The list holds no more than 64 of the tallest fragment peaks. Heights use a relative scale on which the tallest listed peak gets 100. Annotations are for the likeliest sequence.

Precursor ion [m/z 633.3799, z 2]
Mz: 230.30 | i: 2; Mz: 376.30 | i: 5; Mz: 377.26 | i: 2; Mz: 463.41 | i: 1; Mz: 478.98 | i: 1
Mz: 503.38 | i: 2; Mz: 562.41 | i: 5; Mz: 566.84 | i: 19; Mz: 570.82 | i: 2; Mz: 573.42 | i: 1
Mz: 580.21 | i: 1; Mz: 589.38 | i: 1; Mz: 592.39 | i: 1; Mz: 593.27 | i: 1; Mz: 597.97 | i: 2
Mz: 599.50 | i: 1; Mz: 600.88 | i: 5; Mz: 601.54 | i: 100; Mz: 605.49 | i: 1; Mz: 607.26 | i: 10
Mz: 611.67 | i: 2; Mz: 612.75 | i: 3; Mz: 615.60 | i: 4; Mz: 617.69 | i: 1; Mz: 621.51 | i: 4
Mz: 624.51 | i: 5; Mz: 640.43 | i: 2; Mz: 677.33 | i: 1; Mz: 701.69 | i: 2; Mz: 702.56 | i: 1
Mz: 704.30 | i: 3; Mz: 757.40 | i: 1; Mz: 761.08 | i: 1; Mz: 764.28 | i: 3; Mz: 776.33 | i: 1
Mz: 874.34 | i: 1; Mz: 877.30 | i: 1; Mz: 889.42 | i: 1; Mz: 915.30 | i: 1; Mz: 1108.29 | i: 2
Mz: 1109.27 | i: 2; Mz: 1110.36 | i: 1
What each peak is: 376.30 (y1), 562.41 (y3), 624.51 (prec-18^2), 704.30 (b4)
Candidates, best first:
1. [TMT6plex]-M[Oxidation]IVDVSK[TMT6plex]: 90%
Modifications: a TMT 6/10/11-plex tag on the N-terminus, oxidation on M1 and a TMT 6/10/11-plex tag on K7
Molecular formula: C50[13C]8H102N10[15N]2O16S
Explained intensity: 8%
Bond coverage: 2 of 6
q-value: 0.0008
Organism: Homo sapiens
Measured neutral mass: 1264.745 Da

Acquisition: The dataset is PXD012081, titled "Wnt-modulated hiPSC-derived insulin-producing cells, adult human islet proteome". Source organism: Homo sapiens. Sample conditions: run type: fraction series; material: hiPSC-derived pancreatic endocrine cells and adult pancreatic islets (mixed in TMT pool); extract: basic pH reversed-phase peptide fraction. Protease used: trypsin. MS instrument: Orbitrap Fusion | fragmentation: CID. Low-resolution MS/MS; allow 0.5 m/z on fragment masses.